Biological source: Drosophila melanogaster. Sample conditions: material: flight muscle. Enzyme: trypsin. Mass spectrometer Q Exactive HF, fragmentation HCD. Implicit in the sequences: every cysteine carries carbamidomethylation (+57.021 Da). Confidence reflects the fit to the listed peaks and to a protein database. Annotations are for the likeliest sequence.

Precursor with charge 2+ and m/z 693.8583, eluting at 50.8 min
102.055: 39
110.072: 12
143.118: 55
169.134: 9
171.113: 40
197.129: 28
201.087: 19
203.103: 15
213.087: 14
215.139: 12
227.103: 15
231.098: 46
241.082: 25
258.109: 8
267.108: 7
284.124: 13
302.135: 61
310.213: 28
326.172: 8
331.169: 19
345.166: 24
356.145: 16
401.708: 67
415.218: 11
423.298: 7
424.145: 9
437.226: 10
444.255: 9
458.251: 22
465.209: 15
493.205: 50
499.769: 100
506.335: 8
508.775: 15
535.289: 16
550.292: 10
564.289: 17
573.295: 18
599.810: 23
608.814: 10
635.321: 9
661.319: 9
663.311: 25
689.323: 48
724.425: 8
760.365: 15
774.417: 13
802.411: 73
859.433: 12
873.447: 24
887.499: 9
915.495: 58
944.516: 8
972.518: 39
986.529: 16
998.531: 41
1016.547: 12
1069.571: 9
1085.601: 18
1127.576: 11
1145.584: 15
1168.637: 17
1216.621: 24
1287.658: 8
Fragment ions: 915.495 -> y8; 458.251 -> y8(2+); 986.529 -> y9; 1085.601 -> y10; 201.087 -> b2; 302.135 -> b3; 573.295 -> y5-18; 1168.637 -> y11-18; 284.124 -> b3-18; 102.055 -> imm E
Interpretation: [+27.9949]-ATTVAPVQVTDEK
Probability correct: 35%